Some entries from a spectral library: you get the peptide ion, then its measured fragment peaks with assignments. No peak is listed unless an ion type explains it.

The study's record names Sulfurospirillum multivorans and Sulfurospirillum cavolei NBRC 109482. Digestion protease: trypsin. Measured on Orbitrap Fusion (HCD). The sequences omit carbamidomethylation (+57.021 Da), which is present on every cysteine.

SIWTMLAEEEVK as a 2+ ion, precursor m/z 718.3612
(129.102;7.3) y1-H2O
(130.086;5.6) y1-NH3
(147.113;11.9) y1
(157.133;12.7) int(LA-CO)
(159.092;100.0) imm(W)
(173.128;87.8) a2
(185.128;5.9) int(LA)
(201.087;2.7) int(AE)
(201.123;22.9) b2
(246.181;12.1) y2
(259.092;3.3) int(EE)
(260.139;9.3) int(WT-CO)
(270.124;15.6) int(WT-H2O)
(288.134;18.2) int(WT)
(330.129;2.3) int(AEE)
(346.179;2.3) int(TML)
(357.213;6.5) y3-H2O
(375.224;6.8) y3
(387.203;10.7) b3
(388.135;4.1) int(EEE)
(401.164;8.1) int(WTM-H2O)
(419.175;4.0) int(WTM)
(459.172;5.7) int(AEEE)
(470.240;14.0) b4-H2O
(486.256;4.3) y4-H2O
(488.250;12.5) b4
(504.266;16.1) y4
(601.282;9.1) b5-H2O
(609.297;4.7) y10-H2O^2
(609.789;14.9) y10-NH3^2
(615.299;3.0) y5-H2O
(633.309;20.9) y5
(704.347;49.8) y6
(817.431;54.9) y7
(948.471;61.9) y8
(1031.508;4.0) y9-H2O
(1049.519;58.5) y9
(1217.587;4.3) y10-H2O
(1235.598;38.3) y10
Assignment confidence: confident

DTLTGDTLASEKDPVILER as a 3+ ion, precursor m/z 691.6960
(175.119;12.9) y1
(187.144;14.7) int(TL-CO)
(189.087;44.2) a2
(199.071;20.6) b2-H2O
(215.139;14.9) int(TL)
(217.082;40.3) b2
(274.103;10.8) int(TGD)
(287.135;5.7) y2-NH3
(312.155;34.7) b3-H2O
(330.166;7.3) b3
(375.151;5.8) int(TGDT)
(387.187;4.8) int(LTGD)
(413.203;5.6) b4-H2O
(417.246;9.9) y3
(431.214;7.3) b4
(470.225;7.8) b5-H2O
(488.235;6.5) b5
(530.330;8.7) y4
(593.327;5.2) y10^2
(628.846;11.5) y11^2
(685.390;8.4) y12^2
(685.696;4.9) precursor-H2O^3
(726.451;69.3) y6
(735.913;17.4) y13^2
(793.426;10.0) y14^2
(812.932;4.7) y15-H2O^2
(821.937;63.6) y15^2
(841.479;23.1) y7
(863.454;7.8) y16-H2O^2
(872.460;100.0) y16^2
(919.998;6.9) y17-H2O^2
(929.003;33.9) y17^2
(969.573;18.4) y8
(1098.615;10.9) y9
(1185.648;30.2) y10
(1256.685;23.1) y11
(1369.770;4.3) y12
Assignment confidence: confident

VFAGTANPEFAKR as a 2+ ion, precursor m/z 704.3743
(120.081;38.8) imm(F)
(175.119;20.7) y1
(219.149;90.1) a2
(230.113;8.8) int(AGT)
(247.144;65.4) b2
(283.140;6.8) int(ANP)
(318.181;13.3) b3
(374.251;6.8) y3
(458.240;7.2) b5-H2O
(521.320;12.9) y4
(545.786;18.0) y10^2
(572.299;10.7) y11-H2O^2
(581.305;36.3) y11^2
(645.834;6.9) y12-H2O^2
(654.839;25.2) y12^2
(695.370;9.0) precursor-H2O^2
(747.416;100.0) y6
(844.432;8.6) y7-NH3
(861.459;56.4) y7
(932.496;52.7) y8
(1033.544;20.2) y9
(1073.538;7.6) y10-NH3
(1090.565;64.6) y10
(1143.591;9.9) y11-H2O
(1144.579;10.0) y11-NH3
(1161.602;95.2) y11
Assignment confidence: confident

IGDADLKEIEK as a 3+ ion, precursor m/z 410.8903
(129.102;100.0) y1-H2O
(130.086;34.6) y1-NH3
(143.118;7.3) a2
(147.113;54.4) y1
(244.093;10.4) int(GDA)
(258.145;16.5) a3
(276.155;11.2) y2
(300.155;8.0) int(ADL)
(302.098;9.4) int(DAD)
(359.120;15.7) int(GDAD)
(371.229;7.1) y3-H2O
(380.234;13.7) y6^2
(389.240;10.2) y3
(437.748;7.5) y7^2
(472.204;8.7) b5
(473.266;18.7) y8^2
(500.272;13.0) y4-H2O
(518.282;18.3) y4
(530.780;7.1) y9^2
(559.291;23.8) y10^2
(646.378;24.0) y5
(759.462;17.6) y6
(842.427;6.8) b8
(874.489;14.4) y7
(945.526;8.0) y8
Assignment confidence: confident

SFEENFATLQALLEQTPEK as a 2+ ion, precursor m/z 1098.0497
(120.081;42.6) imm(F)
(129.102;48.5) y1-H2O
(130.086;13.0) y1-NH3
(147.113;31.1) y1
(207.113;38.3) a2
(227.103;11.3) int(PE)
(235.108;47.3) b2
(244.093;12.1) int(EN)
(258.145;16.3) y2-H2O
(259.093;22.1) int(EE)
(262.118;17.4) int(NF)
(276.155;11.5) y2
(277.118;20.9) int(FE)
(355.125;25.5) int(EEN-H2O)
(364.150;27.0) b3
(371.193;13.7) int(LEQ)
(373.136;22.2) int(EEN)
(373.208;100.0) y3
(474.256;50.9) y4
(493.193;18.4) b4
(585.289;11.1) y5-NH3
(590.209;19.2) b5-NH3
(602.314;31.5) y5
(607.237;15.0) b5
(713.347;15.9) y6-H2O
(731.357;57.9) y6
(736.294;17.2) b6-H2O
(737.277;19.8) b6-NH3
(754.304;27.8) b6
(844.442;50.9) y7
(909.367;13.8) b8-NH3
(926.390;12.0) b8
(957.525;40.2) y8
(1021.466;12.7) b9-H2O
(1028.563;75.6) y9
(1138.611;12.0) y10-H2O
(1139.598;31.1) y10-NH3
(1156.621;69.1) y10
(1269.708;62.9) y11
(1370.754;74.5) y12
(1441.792;71.1) y13
(1588.857;21.9) y14
Assignment confidence: confident